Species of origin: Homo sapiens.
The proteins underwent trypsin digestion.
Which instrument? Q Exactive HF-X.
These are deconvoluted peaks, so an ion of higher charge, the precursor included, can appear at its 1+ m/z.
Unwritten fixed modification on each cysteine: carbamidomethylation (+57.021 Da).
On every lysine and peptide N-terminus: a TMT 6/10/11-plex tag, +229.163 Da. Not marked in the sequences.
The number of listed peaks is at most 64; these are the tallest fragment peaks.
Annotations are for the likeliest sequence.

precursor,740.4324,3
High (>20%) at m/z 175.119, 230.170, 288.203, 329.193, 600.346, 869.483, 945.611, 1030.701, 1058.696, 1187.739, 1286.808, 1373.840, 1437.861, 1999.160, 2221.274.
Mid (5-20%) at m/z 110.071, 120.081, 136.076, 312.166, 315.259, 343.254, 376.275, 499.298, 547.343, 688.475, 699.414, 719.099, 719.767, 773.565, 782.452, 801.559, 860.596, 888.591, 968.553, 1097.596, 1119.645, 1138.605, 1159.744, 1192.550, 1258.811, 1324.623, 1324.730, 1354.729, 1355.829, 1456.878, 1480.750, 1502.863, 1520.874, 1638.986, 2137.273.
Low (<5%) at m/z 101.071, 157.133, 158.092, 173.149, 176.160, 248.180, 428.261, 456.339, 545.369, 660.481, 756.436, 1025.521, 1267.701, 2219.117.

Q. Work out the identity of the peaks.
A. 175.119 = y(1); 329.193 = y(3); 428.261 = y(4); 499.298 = y(5); 600.346 = y(6); 699.414 = y(7); 688.475 = b(2); 801.559 = b(3); 888.591 = b(4); 945.611 = b(5); 1058.696 = b(6); 1187.739 = b(7); 1286.808 = b(8); 1373.840 = b(9); 1520.874 = b(10); 158.092 = y(1)-NH3; 312.166 = y(3)-NH3; 782.452 = y(8)-CH4SO; 869.483 = y(9)-CH4SO; 968.553 = y(10)-CH4SO; 1097.596 = y(11)-CH4SO; 1267.701 = y(13)-CH4SO; 1354.729 = y(14)-CH4SO; 1355.829 = b(9)-H2O; 1456.878 = b(10)-CH4SO; 1502.863 = b(10)-H2O; 660.481 = a(2); 773.565 = a(3); 860.596 = a(4); 1030.701 = a(6); 1159.744 = a(7); 1258.811 = a(8); 719.099 = prec-CH4SO+++; 230.170 = whole tag

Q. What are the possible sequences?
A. {"KTLSGLEVSM[+15.9949]VTAVPGR": 0.99}

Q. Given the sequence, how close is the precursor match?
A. Computed m/z 740.4326, giving -0.3 ppm error.